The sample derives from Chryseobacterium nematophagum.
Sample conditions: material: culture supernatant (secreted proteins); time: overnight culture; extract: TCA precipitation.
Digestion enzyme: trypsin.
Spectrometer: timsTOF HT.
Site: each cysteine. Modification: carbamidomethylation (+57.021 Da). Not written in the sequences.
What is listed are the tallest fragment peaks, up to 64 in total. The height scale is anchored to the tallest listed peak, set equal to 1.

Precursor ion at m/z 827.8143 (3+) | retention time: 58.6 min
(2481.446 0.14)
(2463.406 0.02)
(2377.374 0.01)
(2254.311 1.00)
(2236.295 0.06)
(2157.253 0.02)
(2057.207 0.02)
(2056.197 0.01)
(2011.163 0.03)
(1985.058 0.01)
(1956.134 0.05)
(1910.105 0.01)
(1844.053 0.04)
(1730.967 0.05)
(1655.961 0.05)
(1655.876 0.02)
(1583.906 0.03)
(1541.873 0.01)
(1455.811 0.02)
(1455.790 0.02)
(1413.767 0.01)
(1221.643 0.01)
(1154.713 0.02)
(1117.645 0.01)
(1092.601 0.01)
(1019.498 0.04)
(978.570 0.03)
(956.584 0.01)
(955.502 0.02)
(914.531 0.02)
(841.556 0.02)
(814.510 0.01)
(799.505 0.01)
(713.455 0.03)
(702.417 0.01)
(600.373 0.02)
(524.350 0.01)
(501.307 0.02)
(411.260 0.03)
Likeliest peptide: NIPTVLIFKN(+0.98)GEVVDKLVGVTPK
P(correct): 95%
Modifications: deamidation on N10
Chemical formula: C115H193N27O33
Calculated mass: 2480.4254 Da
Error: -1.7 ppm
Cleavages seen: 13 of 22
Explained peaks: 411.260 internal IPTV; 501.307 y5; 600.373 y6; 713.455 y7; 841.556 y8; 956.584 y9; 1154.713 y11; 1455.811 y14; 1583.906 y15; 1730.967 y16; 1844.053 y17; 2056.197 y19; 2057.207 y19 isotope; 2157.253 y20; 2236.295 y21-H2O; 2254.311 y21; 2481.446 precursor